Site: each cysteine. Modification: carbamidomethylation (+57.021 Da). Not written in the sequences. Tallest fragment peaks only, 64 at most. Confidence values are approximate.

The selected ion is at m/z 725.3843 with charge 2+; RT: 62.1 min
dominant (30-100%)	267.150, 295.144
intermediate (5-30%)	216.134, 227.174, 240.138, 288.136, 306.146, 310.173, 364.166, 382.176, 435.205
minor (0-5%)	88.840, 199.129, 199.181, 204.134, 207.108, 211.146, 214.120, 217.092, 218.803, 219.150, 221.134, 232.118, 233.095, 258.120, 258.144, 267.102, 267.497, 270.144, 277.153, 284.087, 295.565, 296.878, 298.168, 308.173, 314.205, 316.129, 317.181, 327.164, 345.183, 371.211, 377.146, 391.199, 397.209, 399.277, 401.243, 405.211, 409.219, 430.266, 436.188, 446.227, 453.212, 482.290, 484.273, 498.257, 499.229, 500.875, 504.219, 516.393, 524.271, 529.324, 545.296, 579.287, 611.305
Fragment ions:
  310.173 y2 +KY
  397.209 y3 +S
  498.257 y4 +T
  295.144 b2 +FF
  382.176 b3 +S
  453.212 b4 +A
  364.166 b3-H2O
  435.205 b4-H2O
  267.150 a2
  216.134 internal SK
  258.144 internal SAV
  288.136 internal FSA-H2O
  306.146 internal FSA
  314.205 internal TVL
  317.181 internal TSK
  405.211 internal FSAV
  430.266 internal LTSK
Rank 1: FFSAVSTVLTSKY (very strong, 99%)
Chemical formula: C69H104N14O20 | Monoisotopic mass: 1448.7551 Da | Error: -0.7 ppm | Explained intensity: 62% | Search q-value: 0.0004 | Measured neutral mass: 1448.754 Da | Residues whose order the peaks leave open: V5-L9, K12-Y13

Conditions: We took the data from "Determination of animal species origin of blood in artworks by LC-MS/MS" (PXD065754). The sample: extract: tryptic peptide digest. Digest: trypsin. The instrument used was timsTOF HT.